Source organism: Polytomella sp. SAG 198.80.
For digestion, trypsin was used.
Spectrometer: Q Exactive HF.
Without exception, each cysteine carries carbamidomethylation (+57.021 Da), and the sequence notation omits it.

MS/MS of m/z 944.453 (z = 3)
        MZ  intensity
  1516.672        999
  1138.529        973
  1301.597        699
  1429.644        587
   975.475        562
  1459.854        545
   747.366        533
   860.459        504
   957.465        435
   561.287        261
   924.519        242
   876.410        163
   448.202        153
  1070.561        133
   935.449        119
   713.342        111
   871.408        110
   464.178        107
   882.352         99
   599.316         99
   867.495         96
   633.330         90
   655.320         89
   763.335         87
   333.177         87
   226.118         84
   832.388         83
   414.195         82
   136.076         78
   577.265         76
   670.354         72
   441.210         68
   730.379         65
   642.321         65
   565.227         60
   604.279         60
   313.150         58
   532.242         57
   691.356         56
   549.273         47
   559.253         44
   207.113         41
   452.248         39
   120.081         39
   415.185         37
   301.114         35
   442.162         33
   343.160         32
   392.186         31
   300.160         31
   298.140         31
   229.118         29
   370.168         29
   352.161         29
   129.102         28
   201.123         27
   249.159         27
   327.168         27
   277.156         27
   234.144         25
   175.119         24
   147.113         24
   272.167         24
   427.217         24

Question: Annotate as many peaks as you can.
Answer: y1 (147.113); y3 (333.177); y4 (448.202); y5 (561.287); y6 (747.366); y7 (860.459); y8 (975.475); y9 (1138.529); y10 (1301.597); y12 (1429.644); y13 (1516.672); y15^2 (871.408); b4 (464.178); b5 (577.265); b7 (763.335); b8 (876.410); y1-H2O (129.102); y8-H2O (957.465); b5-H2O (559.253); a2 (207.113); DI-CO internal (201.123); PQ internal (226.118); DI internal (229.118); AND internal (301.114); PQS internal (313.150); TPQ internal (327.168); NDI internal (343.160); ANDI internal (414.195); PQSGA internal (441.210); YYD internal (442.162); immonium Y (136.076)

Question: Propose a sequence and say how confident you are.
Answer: YANDIADLLTPQSGAYYDIWLDGEK [99%]